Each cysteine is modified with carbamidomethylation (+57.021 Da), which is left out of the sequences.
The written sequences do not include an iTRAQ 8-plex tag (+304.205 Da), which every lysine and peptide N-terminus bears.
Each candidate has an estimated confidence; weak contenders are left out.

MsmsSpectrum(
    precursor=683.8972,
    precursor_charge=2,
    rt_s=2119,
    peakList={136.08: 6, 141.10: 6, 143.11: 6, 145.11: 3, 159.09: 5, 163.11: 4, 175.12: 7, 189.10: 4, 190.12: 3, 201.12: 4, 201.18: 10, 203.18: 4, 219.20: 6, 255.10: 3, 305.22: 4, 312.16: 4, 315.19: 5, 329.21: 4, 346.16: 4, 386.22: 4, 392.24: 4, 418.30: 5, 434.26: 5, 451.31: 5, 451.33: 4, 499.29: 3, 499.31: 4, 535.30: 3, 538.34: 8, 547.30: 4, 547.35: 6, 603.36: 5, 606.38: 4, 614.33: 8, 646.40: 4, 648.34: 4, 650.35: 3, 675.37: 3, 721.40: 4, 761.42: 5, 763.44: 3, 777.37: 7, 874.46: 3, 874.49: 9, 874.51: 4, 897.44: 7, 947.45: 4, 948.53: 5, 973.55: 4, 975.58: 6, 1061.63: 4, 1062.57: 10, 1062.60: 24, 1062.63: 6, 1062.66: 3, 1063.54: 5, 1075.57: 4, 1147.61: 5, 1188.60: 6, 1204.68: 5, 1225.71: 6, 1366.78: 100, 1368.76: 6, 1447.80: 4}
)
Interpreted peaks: {"547.30": "y5", "648.34": "y6", "761.42": "y7", "874.51": "y8", "975.58": "y9", "392.24": "b1", "606.38": "b3", "1061.63": "b8", "346.16": "y3-NH3", "675.37": "parent-NH3(2+)", "1366.78": "parent"}
Likeliest peptide: STLLTAIGMR - 90%
Modified residues: only the fixed ones
Formula: C52[13C]7H107N16[15N]O17S
Calculated mass: 1365.7957 Da
Protein match: ABC transporter domain-containing protein (Ahy_A08g039361, A0A445BWK1)
Observed mass: 1365.780 Da

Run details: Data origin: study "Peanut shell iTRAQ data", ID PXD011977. The biological source of the sample is Arachis hypogaea. Experimental condition: run type: fraction series; material: shell; extract: high-pH reversed-phase peptide fraction; itraq channels: mixed treatment conditions. Proteolysis was carried out with trypsin. Note that the instrument was TripleTOF 5600.